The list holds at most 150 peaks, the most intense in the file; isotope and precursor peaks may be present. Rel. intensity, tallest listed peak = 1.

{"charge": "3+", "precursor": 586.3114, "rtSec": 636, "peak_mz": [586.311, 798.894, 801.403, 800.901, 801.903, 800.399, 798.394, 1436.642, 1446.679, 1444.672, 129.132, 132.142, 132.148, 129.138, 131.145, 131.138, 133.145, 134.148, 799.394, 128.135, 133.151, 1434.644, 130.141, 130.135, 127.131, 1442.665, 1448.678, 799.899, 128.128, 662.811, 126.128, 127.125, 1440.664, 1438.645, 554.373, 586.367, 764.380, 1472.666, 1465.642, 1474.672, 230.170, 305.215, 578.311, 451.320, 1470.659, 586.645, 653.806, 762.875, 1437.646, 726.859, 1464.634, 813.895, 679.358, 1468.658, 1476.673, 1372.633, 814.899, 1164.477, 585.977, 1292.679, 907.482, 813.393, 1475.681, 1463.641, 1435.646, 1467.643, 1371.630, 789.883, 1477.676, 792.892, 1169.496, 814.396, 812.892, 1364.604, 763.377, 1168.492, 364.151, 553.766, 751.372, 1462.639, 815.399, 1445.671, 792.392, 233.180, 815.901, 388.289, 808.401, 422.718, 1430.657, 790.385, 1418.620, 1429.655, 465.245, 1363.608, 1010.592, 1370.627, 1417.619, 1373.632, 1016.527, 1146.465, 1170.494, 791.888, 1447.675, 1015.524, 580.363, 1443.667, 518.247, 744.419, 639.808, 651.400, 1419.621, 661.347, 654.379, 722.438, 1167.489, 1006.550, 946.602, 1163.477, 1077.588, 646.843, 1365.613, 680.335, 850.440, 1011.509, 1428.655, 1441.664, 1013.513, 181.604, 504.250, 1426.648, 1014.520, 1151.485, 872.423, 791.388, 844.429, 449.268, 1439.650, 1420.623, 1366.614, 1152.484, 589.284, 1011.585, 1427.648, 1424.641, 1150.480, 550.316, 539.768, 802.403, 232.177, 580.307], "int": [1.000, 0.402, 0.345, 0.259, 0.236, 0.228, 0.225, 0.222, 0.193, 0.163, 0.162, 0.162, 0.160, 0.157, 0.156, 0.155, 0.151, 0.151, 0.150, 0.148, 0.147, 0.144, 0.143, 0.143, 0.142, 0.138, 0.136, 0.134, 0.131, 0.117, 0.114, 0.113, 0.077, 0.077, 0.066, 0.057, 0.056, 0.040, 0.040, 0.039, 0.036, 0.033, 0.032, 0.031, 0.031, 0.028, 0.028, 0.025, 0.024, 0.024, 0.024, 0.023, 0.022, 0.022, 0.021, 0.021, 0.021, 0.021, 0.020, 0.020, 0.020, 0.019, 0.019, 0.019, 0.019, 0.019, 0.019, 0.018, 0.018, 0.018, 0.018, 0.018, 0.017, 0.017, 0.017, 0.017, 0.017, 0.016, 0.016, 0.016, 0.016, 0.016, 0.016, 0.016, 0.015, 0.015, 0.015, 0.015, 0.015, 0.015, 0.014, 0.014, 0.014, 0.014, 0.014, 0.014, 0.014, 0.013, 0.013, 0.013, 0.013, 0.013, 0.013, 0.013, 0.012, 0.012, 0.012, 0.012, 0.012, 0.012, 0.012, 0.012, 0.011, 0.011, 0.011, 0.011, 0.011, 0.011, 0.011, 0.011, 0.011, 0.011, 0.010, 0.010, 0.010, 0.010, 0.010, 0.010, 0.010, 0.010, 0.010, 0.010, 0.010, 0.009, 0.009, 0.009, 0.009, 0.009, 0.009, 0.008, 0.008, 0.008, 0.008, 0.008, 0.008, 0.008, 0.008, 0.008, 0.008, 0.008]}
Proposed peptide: unidentified
Neutral mass: 1755.912 Da

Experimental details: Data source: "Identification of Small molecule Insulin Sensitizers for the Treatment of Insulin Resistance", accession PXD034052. The sample was taken from Mus musculus. Sample details: multiplex: pooled TMTpro-16plex channels of mixed experimental conditions. The sample was digested using trypsin. Instrument: Orbitrap Eclipse (fragmentation by HCD).